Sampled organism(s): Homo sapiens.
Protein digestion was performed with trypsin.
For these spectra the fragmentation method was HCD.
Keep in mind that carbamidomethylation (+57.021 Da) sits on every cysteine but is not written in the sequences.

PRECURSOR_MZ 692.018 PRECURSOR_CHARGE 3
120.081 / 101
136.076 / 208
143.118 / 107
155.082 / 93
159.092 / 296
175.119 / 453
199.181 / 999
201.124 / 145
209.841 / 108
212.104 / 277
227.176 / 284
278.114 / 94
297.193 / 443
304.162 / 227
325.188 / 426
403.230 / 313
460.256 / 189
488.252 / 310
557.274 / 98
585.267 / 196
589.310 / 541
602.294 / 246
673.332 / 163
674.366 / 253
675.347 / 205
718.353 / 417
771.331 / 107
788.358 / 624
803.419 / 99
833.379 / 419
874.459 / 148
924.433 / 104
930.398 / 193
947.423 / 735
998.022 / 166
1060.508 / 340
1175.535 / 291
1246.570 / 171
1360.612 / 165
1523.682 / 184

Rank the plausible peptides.
IIPGGIYNADLNDEWVQ[Deamidated]R, probability 0.99

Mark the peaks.
136.076 is Y immonium, 155.082 is internal-PG, 159.092 is W immonium, 175.119 is y1, 199.181 is a2, 212.104 is internal-PGG, 227.176 is b2, 278.114 is internal-YN, 304.162 is y2, 325.188 is internal-IPGG, 403.230 is y3, 488.252 is internal-PGGIY, 589.310 is y4, 602.294 is internal-PGGIYN, 718.353 is y5, 833.379 is y6, 924.433 is y16++, 930.398 is y7-NH3, 947.423 is y7, 1060.508 is y8, 1175.535 is y9, 1246.570 is y10, 1360.612 is y11, 1523.682 is y12

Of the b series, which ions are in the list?
b2.